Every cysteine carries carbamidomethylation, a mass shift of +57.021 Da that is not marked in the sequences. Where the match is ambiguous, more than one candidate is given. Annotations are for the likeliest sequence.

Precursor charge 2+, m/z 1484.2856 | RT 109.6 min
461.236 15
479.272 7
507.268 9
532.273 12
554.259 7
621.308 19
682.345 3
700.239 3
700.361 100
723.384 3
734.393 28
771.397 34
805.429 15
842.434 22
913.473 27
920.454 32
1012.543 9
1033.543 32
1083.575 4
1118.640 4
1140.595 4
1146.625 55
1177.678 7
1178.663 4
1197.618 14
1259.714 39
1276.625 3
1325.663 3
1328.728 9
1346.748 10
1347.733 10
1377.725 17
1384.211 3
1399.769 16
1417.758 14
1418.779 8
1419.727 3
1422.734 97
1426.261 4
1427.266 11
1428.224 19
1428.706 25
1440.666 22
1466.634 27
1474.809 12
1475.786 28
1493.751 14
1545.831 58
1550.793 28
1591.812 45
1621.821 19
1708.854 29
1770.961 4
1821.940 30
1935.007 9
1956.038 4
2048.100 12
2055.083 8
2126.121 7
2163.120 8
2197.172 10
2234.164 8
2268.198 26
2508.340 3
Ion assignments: 461.236 (y5) | 479.272 (a5) | 507.268 (b5) | 532.273 (y6) | 621.308 (b6) | 682.345 (y8-18) | 700.361 (y8) | 734.393 (b7) | 771.397 (y9) | 805.429 (b8) | 842.434 (y10) | 913.473 (y11) | 920.454 (b9) | 1012.543 (y12) | 1033.543 (b10) | 1083.575 (y13) | 1140.595 (y14) | 1146.625 (b11) | 1197.618 (y15) | 1259.714 (b12) | 1325.663 (y17) | 1328.728 (b13-18) | 1346.748 (b13) | 1399.769 (b14-18) | 1417.758 (b14) | 1422.734 (y18) | 1474.809 (b15) | 1475.786 (precursor-17^2+) | 1493.751 (y19) | 1545.831 (b16) | 1550.793 (y20) | 1621.821 (y21) | 1708.854 (y22) | 1770.961 (b19) | 1821.940 (y23) | 1935.007 (y24) | 1956.038 (b22) | 2048.100 (y25) | 2055.083 (b23) | 2126.121 (b24) | 2163.120 (y26) | 2197.172 (b25) | 2234.164 (y27) | 2268.198 (b26)
Assignment: ALQGHNIADLILSAGAPGAGGAVAAAPAAGGEAK - 0.99
Chemical formula: C128H211N39O42
Theoretical neutral mass: 2966.5574 Da
Share of listed intensity explained: 80%
Bonds covered: 23 of 33
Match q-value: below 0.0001
Measured neutral mass: 2966.557 Da

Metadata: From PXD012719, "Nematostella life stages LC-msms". Derived from Nematostella vectensis. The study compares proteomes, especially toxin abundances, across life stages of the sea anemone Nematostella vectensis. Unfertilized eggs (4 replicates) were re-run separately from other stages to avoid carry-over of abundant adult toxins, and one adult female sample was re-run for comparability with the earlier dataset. Digestion of the proteins employed trypsin. Recorded with HCD fragmentation (instrument: Q Exactive).